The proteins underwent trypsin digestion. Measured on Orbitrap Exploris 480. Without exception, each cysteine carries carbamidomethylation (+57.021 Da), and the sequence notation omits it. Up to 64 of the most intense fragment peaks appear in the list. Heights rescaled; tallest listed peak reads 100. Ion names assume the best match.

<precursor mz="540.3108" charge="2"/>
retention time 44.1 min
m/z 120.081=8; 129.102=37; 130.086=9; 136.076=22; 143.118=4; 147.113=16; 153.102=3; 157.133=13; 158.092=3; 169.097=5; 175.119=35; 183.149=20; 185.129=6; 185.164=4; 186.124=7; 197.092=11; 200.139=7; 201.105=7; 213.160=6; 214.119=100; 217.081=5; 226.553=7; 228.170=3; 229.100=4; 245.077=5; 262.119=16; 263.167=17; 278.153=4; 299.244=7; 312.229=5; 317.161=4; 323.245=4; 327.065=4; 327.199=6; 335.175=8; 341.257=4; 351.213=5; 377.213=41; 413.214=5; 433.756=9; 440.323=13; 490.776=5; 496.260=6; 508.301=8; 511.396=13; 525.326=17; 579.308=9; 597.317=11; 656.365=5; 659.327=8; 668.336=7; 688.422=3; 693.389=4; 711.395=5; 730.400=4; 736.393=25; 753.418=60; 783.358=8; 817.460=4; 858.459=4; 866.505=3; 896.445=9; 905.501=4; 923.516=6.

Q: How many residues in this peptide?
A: It contains 9 residues.

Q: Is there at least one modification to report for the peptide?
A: None.

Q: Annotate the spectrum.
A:
ion	m/z
y1 +R	175.119
y4 +PPR	525.326
y4²⁺	263.167
y5 +M	656.365
y6 +P	753.418
y6²⁺	377.213
y7 +I	866.505
y7²⁺	433.756
y8²⁺ +N	490.776
b2 +VN	214.119
b3 +I	327.199
b8	905.501
y1-NH3	158.092
y4-NH3	508.301
y6-NH3	736.393
b2-NH3	197.092
a2	186.124
internal PM-CO	201.105
internal PM	229.100
internal PPR	351.213
internal PMPPR	579.308

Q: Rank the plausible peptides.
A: VNIPMPPRR
P(correct): 99%

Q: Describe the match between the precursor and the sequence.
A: Against the calculated m/z of 540.3108, the error is +0.1 ppm.